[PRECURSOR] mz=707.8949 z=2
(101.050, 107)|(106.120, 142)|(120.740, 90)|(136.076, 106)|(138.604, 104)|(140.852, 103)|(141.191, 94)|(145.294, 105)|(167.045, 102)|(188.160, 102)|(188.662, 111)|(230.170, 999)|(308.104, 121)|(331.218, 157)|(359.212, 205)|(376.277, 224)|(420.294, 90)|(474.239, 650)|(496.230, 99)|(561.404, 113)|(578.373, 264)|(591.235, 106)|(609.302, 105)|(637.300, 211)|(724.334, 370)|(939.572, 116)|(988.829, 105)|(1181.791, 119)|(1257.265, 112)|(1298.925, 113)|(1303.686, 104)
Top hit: (tmt)-EDYSITTK(tmt) (99%)
Precursor error: -0.3 ppm; Bonds covered: 6 of 7; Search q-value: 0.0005; Protein: Probable ATP-dependent RNA helicase DDX23 (DDX23, Q9BUQ8); Protein positions: 375-382; Species: Homo sapiens; Neutral mass: 1413.775 Da; Order not fixed by the main ion series: none
Assignments:
376.277 → y1
578.373 → y3
359.212 → b1
474.239 → b2
637.300 → b3
724.334 → b4
331.218 → a1
609.302 → a3
136.076 → imm. Y
230.170 → whole tag

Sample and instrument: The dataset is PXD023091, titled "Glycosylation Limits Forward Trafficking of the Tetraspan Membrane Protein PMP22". Origin (species): Homo sapiens. The sample: strain: HEK293; material: cell lysate; treatment: anti-myc co-immunoprecipitation (PMP22 bait); extract: anti-myc immunoprecipitate; method: TMT 6-plex, MudPIT LC-MS/MS. The digest was prepared with trypsin. Peptide fragmentation: HCD.